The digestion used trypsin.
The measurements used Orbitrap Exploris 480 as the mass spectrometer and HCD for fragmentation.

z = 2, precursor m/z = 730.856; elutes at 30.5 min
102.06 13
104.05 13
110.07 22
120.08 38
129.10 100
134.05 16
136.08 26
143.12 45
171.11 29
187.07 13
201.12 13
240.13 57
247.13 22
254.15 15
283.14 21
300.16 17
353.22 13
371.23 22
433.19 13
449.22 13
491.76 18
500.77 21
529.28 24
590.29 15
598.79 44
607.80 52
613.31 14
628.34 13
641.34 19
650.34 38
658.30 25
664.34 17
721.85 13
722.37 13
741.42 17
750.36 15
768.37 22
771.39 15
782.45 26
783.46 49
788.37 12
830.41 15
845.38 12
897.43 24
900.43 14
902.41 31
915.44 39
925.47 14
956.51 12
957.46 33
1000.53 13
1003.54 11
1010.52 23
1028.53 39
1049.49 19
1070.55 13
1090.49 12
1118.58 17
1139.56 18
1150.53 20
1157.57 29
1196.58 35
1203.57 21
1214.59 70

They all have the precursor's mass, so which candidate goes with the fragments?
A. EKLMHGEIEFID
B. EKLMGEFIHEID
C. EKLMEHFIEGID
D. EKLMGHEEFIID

Answer: C
Compare the matched b and y ions: 8 for A, 9 for B, 14 for C and 9 for D.

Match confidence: 90%
Assignments: 134.05 -> y1, 247.13 -> y2, 433.19 -> y4, 830.41 -> y7, 1090.49 -> y9, 1203.57 -> y10, 371.23 -> b3, 768.37 -> b6, 915.44 -> b7, 1028.53 -> b8, 1157.57 -> b9, 1214.59 -> b10, 607.80 -> b10++, 664.34 -> b11++, 240.13 -> b2-H2O, 353.22 -> b3-H2O, 750.36 -> b6-H2O, 897.43 -> b7-H2O, 449.22 -> b7-H2O++, 1010.52 -> b8-H2O, 1139.56 -> b9-H2O, 1196.58 -> b10-H2O, 598.79 -> b10-H2O++, 102.06 -> a1, 1000.53 -> a8, 721.85 -> precursor-H2O++, 143.12 -> GI-CO internal, 171.11 -> GI internal, 187.07 -> EG internal, 300.16 -> IEG internal, 104.05 -> immonium M, 110.07 -> immonium H, 120.08 -> immonium F
Likely interfering peptide: KSLNNVTAQLMAYDEKGDVVLVSAHSK, 4+, precursor 730.14. Ions: 529.28 -> y5, 628.34 -> y6, 741.42 -> y7, 956.51 -> b9